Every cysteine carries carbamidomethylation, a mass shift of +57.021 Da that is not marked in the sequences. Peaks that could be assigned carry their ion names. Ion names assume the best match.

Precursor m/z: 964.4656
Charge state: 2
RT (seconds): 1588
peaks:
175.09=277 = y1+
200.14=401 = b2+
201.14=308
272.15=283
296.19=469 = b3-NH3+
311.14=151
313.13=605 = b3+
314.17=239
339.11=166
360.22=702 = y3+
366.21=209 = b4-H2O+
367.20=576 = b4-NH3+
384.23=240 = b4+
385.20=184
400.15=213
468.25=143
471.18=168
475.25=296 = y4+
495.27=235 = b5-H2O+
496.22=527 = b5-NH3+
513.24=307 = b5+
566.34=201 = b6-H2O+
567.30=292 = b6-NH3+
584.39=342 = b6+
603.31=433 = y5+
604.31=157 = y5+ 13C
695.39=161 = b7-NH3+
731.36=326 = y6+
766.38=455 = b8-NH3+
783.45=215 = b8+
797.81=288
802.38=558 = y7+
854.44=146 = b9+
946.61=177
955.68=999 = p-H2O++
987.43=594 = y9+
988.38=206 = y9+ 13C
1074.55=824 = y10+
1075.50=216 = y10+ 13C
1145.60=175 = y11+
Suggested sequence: QALAEAQAASGQAQQN(deam)GQR (prob. 0.98)
Formula: C76H126N28O31; Calculated mass: 1926.9144 Da; Error: +1.2 ppm; Intensity explained: 83%; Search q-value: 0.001; Neutral mass: 1926.917 Da

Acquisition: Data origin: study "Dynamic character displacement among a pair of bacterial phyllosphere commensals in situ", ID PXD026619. The study's record names Rhizobium sp. Leaf68 and Sphingomonas sp. Leaf257. The enzyme used for digestion was trypsin. The fragmentation method was HCD, and the measurements were made on Orbitrap Fusion. The fragment scans are low resolution (about ±0.5 m/z).